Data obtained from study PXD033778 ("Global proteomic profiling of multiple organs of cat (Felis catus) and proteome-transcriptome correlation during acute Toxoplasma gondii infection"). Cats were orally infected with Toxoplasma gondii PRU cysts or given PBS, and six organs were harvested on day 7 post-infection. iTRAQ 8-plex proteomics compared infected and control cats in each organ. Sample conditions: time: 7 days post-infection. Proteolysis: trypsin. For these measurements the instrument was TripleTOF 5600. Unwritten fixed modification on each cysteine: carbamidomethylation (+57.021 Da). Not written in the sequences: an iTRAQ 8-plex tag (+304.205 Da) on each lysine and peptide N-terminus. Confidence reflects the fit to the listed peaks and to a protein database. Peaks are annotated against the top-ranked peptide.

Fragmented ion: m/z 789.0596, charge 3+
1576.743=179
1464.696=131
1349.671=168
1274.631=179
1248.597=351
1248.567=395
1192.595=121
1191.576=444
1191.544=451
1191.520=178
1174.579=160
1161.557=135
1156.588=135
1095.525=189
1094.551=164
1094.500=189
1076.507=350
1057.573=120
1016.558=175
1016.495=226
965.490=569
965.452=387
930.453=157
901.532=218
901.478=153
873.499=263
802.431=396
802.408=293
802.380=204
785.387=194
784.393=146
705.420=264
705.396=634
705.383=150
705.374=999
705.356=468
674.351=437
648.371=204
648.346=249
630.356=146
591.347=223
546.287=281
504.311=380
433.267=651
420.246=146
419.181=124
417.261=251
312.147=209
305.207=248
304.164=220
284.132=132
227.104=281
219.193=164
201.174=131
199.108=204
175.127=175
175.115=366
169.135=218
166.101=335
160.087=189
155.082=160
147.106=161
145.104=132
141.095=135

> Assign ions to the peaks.
y2 = 304.16, y4 = 546.29, y5 = 674.35, y6 = 802.41, y7 = 965.45, y8 = 1094.50, y9 = 1191.58, y10 = 1248.60, b1 = 433.27, b2 = 504.31, b3 = 591.35, b4 = 648.37, b5 = 705.38, b6 = 802.43, b10 = 1174.58, y6-H2O = 784.39, y6-NH3 = 785.39, y8-H2O = 1076.51, b4-H2O = 630.36, b10-H2O = 1156.59

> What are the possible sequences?
QASGGPVDTGPEYQQELER
Match confidence: 99%